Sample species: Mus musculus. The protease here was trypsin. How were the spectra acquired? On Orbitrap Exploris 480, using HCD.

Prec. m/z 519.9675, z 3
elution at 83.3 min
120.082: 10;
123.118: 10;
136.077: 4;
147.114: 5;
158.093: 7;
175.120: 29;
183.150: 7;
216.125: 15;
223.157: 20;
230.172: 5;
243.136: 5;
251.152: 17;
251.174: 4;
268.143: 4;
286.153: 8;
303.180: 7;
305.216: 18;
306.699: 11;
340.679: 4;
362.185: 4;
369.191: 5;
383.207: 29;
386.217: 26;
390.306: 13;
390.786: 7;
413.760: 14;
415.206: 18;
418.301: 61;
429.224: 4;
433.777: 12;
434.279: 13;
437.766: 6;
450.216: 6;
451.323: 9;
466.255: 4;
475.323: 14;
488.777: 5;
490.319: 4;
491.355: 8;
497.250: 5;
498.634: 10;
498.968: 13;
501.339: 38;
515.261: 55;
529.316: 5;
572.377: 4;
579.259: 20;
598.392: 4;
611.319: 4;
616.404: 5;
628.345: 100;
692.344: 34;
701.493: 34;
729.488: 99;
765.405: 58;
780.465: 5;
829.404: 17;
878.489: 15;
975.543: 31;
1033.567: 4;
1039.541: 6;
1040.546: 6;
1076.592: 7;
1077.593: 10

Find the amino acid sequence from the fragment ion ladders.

From precursor m/z 519.9675 and charge 3+, the neutral mass comes to 1556.881 Da.

Start at 19.018 (water plus a proton) and follow the y series from the C-terminus:
y1 175.120: +156.102 = R
y2 303.180: +128.060 = Q
y3 450.216: +147.036 = M(+15.99)
y4 579.259: +129.043 = E
y5 692.344: +113.085 = L/I
y6 829.404: +137.060 = H
y8 1039.541: +210.137 = a gap that could be L/I + P
Step from the final y ion to the whole peptide (MH+): 518.35 = a gap that could be L/I + T, after taking off the terminal +304.21

From a start of one proton (1.007), the b ions read from the N-terminal end:
b1 418.301: +417.294 = L/I with the terminal +304.21
b3 616.404: +198.103 = a gap that could be P + T
b4 729.488: +113.084 = L/I

The complement of y 1039.541 lies 101.05 from b 418.301: T
The complement of y 1039.541 lies 97.05 from b 616.404: P

matched_peptide = (+304.21)-LTPLHLEM(+15.99)QR; calculated_mass = 1556.867 Da. The masses do not tell L from I, so that choice is not read from the ladders.

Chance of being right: 99%
Peak labels: 158.09: y1-NH3+ | 175.12: y1+ | 223.16: int. LH-CO | 243.14: int. LE | 251.15: int. LH | 286.15: y2-NH3+ | 303.18: y2+ | 305.22: cleaved tag | 383.21: y6-CH4SO++ | 386.22: y3-CH4SO+ | 390.31: a1+ | 415.21: y6++ | 418.30: b1+ | 433.78: b5++ | 434.28: b5++ isotope | 450.22: y3+ | 490.32: b6++ | 491.36: a2+ | 498.63: precursor-CH4SO+++ | 498.97: precursor-CH4SO+++ isotope | 501.34: b2-H2O+ | 515.26: y4-CH4SO+ | 579.26: y4+ | 598.39: b3-H2O+ | 616.40: b3+ | 628.35: y5-CH4SO+ | 692.34: y5+ | 701.49: a4+ | 729.49: b4+ | 765.41: y6-CH4SO+ | 829.40: y6+ | 878.49: y7-CH4SO+ | 975.54: y8-CH4SO+ | 1039.54: y8+ | 1040.55: y8+ isotope | 1076.59: y9-CH4SO+